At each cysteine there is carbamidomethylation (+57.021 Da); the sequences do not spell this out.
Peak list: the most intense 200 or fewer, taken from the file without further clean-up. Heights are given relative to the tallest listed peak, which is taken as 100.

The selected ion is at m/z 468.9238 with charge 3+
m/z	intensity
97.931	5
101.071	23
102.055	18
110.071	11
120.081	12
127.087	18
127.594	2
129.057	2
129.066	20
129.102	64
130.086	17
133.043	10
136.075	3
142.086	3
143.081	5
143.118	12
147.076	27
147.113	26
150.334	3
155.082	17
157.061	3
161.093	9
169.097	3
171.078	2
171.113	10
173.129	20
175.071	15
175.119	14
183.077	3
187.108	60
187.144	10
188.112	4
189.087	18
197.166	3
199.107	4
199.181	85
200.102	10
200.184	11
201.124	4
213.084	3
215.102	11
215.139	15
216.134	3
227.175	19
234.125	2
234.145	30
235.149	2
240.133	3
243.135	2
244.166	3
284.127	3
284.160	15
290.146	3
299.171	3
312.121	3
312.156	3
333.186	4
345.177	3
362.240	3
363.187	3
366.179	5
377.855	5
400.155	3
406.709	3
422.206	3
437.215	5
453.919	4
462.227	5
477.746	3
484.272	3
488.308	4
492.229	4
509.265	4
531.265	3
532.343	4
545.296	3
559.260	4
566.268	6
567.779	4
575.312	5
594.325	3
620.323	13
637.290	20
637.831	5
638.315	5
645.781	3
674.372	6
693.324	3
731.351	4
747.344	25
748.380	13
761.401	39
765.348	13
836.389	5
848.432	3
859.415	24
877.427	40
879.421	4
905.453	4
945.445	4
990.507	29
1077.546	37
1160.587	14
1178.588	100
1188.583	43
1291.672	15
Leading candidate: IITSIEQKEESK
Assignment confidence: 0.99
Formula: C60H105N15O23
Theoretical neutral mass: 1403.7508 Da
Source protein: 14-3-3 domain-containing protein (NEMVEDRAFT_v1g104509, A7S4S2)
Taxon: Nematostella vectensis
Precursor neutral mass: 1403.750 Da
Residues the ladder does not order: none
Fragment assignments: 101.071 = Q immonium, 102.055 = E immonium, 129.102 = y1-H2O, 130.086 = y1-NH3, 147.113 = y1, 199.181 = a2, 200.184 = a2 13C, 216.134 = y2-H2O, 227.175 = b2, 234.145 = y2, 235.149 = y2 13C, 345.177 = y3-H2O, 363.187 = y3, 366.179 = y6-NH3++, 492.229 = y4, 620.323 = y5, 637.831 = y11-NH3++, 731.351 = y6-NH3, 748.380 = y6, 859.415 = y7-H2O, 877.427 = y7, 990.507 = y8, 1077.546 = y9, 1160.587 = y10-H2O, 1178.588 = y10, 1291.672 = y11

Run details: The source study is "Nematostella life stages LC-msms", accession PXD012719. Biological source: Nematostella vectensis. Digestion: trypsin. MS used: Q Exactive. The software merged each recognised isotope cluster into one peak at charge 1.